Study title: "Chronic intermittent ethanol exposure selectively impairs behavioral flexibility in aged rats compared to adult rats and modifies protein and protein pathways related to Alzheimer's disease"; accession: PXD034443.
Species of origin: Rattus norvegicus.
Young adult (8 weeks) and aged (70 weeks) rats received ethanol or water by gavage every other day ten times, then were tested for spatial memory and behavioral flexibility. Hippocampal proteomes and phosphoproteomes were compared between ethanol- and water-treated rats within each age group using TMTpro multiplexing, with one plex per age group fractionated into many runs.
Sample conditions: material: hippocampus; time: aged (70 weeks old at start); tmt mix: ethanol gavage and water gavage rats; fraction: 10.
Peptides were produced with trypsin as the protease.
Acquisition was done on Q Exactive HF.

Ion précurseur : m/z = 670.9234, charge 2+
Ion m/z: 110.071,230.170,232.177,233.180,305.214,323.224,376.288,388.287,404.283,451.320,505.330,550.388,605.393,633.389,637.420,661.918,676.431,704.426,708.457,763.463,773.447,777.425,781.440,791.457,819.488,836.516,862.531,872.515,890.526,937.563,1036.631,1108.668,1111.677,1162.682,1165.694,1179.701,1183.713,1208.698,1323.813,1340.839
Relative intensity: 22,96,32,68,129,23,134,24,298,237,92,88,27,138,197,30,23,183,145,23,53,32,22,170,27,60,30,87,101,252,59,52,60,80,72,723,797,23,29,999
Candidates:
* (tmtpro)-VTQASVK(tmtpro) | 99%
Monoisotopic mass: 1339.8320 Da
Share of listed intensity explained: 61%
Bond coverage: 6 of 6
Order not fixed by the main ion series: none
Annotation:
precursor	1340.839
b1	404.283
y6	937.563
y1	451.320
y3	637.420
b4	704.426
b5	791.457
y4	708.457
b3	633.389
a1	376.288
intact tag	305.214
b6	890.526
b2	505.330
y2	550.388
b6-H2O	872.515
y5	836.516
b5-H2O	773.447
a6	862.531
precursor-H2O++	661.918
a3	605.393
y5-NH3	819.488
a4	676.431
a5	763.463